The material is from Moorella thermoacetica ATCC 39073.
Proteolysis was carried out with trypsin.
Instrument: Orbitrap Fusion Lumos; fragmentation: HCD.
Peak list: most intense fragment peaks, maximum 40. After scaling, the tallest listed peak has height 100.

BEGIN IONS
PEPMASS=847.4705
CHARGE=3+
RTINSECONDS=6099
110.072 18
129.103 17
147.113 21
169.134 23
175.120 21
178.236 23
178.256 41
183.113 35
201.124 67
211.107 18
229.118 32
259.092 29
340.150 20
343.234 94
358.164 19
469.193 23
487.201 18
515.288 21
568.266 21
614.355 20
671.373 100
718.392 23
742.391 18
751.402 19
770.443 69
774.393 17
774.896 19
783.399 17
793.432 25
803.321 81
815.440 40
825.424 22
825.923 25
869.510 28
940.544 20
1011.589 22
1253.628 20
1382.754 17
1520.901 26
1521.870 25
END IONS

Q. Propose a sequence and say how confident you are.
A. {"EVEEVLLAHPAVLEAAVVGVGDPVK": "secure, 99%"}

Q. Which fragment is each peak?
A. 147.113 = y1 +K | 343.234 = y3 +PV | 515.288 = y5 +GD | 614.355 = y6 +V | 671.373 = y7 +G | 770.443 = y8 +V | 869.510 = y9 +V | 940.544 = y10 +A | 1011.589 = y11 +A | 229.118 = b2 +EV | 358.164 = b3 +E | 487.201 = b4 +E | 129.103 = y1-H2O | 211.107 = b2-H2O | 340.150 = b3-H2O | 469.193 = b4-H2O | 568.266 = b5-H2O | 1382.754 = b13-H2O | 201.124 = a2 | 259.092 = EE internal | 110.072 = imm(H)

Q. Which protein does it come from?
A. AMP-dependent synthetase and ligase (Moth_0503, Q2RL56), residues 408 to 432.

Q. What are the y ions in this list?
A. y1, y3, y5, y6, y7, y8, y9, y10 and y11.

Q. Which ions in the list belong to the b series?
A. b2, b3 and b4.

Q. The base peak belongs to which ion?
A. You are looking at y7 at m/z 671.373, which corresponds to the last 7 residues (GVGDPVK), charge 1+.